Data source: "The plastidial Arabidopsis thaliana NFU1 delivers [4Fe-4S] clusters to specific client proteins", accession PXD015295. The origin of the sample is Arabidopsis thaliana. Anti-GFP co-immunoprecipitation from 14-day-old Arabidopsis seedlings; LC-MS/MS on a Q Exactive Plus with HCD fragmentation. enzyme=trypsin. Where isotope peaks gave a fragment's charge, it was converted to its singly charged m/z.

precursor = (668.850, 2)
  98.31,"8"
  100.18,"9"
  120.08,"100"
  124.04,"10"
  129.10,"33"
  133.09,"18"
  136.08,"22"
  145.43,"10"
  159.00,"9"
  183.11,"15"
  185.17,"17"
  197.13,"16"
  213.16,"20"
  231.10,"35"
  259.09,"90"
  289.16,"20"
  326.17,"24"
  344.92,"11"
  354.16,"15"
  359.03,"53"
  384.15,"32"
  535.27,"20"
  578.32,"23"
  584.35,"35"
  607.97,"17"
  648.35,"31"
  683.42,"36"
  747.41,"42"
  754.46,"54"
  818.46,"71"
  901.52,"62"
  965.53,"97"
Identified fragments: 289.16 = y3, 535.27 = y5, 648.35 = y6, 747.41 = y7, 818.46 = y8, 965.53 = y9, 259.09 = b2, 584.35 = y6-CH4SO, 754.46 = y8-CH4SO, 354.16 = b3-H2O, 231.10 = a2, 185.17 = int(VI-CO), 213.16 = int(VI), 120.08 = imm(F)
Best hit: EEIFAVIM[+15.9949]VGGR
Reliability: 99%
PTMs: oxidation on M8
Intensity explained: 61%
Backbone bonds with an ion: 7 of 11
Measured neutral mass: 1335.685 Da
Order not fixed by the main ion series: M8-V9, G10-R12